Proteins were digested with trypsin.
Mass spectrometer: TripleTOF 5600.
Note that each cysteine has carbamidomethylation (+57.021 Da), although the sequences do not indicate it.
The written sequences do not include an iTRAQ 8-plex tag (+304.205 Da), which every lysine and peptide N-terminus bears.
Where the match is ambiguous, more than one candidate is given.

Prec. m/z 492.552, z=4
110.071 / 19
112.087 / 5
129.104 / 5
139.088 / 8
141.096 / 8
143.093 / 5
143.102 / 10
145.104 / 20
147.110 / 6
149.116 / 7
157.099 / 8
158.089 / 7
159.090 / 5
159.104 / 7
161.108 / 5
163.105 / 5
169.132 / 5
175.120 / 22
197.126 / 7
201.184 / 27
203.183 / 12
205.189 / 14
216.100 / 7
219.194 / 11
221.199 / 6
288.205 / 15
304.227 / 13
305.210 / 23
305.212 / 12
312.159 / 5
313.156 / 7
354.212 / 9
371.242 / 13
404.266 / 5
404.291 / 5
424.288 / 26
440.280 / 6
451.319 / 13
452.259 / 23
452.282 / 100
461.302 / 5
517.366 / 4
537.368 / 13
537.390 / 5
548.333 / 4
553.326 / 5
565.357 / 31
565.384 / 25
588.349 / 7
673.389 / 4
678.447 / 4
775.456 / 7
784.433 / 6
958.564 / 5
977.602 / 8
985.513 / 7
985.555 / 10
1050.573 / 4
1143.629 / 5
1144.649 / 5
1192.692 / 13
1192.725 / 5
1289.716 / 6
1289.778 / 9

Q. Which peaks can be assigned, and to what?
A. 112.087 = immonium R-17, 175.120 = y1, 305.212 = tag ion, 354.212 = y3-17, 371.242 = y3, 424.288 = a1, 452.282 = b1, 537.368 = a2, 553.326 = y7(2+), 565.357 = b2, 588.349 = y8-17(2+), 678.447 = b3, 977.602 = y6, 1192.692 = y8

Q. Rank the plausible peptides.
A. FLLPSQSSKPVR - 99%

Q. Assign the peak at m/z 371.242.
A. The m/z 371.242 peak is y3, meaning the last 3 residues (PVR), charge 1+.

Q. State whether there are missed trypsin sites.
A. None were missed.

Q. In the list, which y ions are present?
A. y1, y3, y6, y7 and y8.

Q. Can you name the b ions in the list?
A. b1, b2 and b3.